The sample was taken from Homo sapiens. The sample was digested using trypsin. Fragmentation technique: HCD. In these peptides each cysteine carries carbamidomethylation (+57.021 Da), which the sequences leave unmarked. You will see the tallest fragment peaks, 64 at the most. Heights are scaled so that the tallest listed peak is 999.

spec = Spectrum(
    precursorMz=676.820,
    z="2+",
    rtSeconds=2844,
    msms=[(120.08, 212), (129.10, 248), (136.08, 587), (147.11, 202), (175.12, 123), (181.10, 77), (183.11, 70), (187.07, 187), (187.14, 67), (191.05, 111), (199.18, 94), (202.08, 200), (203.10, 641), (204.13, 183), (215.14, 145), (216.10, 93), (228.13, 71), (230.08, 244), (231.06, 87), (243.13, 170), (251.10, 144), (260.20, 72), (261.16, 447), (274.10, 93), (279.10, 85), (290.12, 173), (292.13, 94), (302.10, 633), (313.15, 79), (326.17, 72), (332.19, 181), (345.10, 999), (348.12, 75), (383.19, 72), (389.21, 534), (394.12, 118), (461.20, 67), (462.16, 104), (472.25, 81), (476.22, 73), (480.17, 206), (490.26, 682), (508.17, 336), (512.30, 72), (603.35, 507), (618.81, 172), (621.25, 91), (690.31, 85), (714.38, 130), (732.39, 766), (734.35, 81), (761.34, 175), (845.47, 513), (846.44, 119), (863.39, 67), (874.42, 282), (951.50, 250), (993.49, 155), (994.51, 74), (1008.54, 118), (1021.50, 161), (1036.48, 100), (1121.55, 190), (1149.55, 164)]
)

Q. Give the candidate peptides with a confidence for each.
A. (carb)-ADDYIEITGAGGK, probability 99%

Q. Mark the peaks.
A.
mz,ion
129.10,y1-H2O
136.08,immonium Y
147.11,y1
187.14,int(IT-CO)
202.08,a2
204.13,y2
215.14,int(IT)
230.08,b2
231.06,int(DD)
243.13,int(IE)
251.10,int(DY-CO)
261.16,y3
279.10,int(DY)
332.19,y4
345.10,b3
389.21,y5
394.12,int(DDY)
472.25,y6-H2O
480.17,a4
490.26,y6
508.17,b4
603.35,y7
621.25,b5
714.38,y8-H2O
732.39,y8
845.47,y9
1008.54,y10

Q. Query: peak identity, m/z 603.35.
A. Ion: y7. m/z: 603.35. Corresponds to the last 7 residues (ITGAGGK), charge 1+.

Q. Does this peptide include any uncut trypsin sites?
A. Missed sites: 0.

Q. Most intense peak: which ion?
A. That peak, m/z 345.10, is b3: the first 3 residues (ADD), charge 1+.